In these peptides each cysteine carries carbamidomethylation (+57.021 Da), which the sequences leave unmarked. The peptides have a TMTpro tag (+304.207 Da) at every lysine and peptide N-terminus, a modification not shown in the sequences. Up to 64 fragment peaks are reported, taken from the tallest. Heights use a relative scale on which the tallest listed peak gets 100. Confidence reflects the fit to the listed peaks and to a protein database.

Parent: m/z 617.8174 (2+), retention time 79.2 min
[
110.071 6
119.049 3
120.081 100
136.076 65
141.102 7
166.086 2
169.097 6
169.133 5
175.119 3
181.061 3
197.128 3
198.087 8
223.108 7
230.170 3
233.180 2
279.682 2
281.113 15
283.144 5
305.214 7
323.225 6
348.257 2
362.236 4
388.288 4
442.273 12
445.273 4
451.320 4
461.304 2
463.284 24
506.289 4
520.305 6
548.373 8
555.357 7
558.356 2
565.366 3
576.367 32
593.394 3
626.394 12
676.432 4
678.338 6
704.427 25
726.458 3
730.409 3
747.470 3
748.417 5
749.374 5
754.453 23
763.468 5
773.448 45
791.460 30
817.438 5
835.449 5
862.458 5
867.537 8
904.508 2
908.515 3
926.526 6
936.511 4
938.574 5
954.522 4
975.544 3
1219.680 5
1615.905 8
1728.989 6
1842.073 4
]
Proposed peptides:
1. GTLQSYFD | 99%
Mods: only the fixed ones | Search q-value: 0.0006 | Species: Rattus norvegicus | Measured neutral mass: 1233.620 Da
Annotation: immonium F at 120.081; immonium Y at 136.076; y2+ at 281.113; whole tag at 305.214; b1+ at 362.236; b2-H2O+ at 445.273; b2+ at 463.284; a3+ at 548.373; b3-H2O+ at 558.356; b3+ at 576.367; a4+ at 676.432; b4+ at 704.427; a5+ at 763.468; b5-H2O+ at 773.448; b5+ at 791.460; a6+ at 926.526; b6-H2O+ at 936.511; b6+ at 954.522

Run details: The origin of the sample is Rattus norvegicus. Sample details: material: hippocampus; time: aged (70 weeks old at start); tmt mix: ethanol gavage and water gavage rats; fraction: 24. Protease for the digest: trypsin. Source instrument: Q Exactive HF.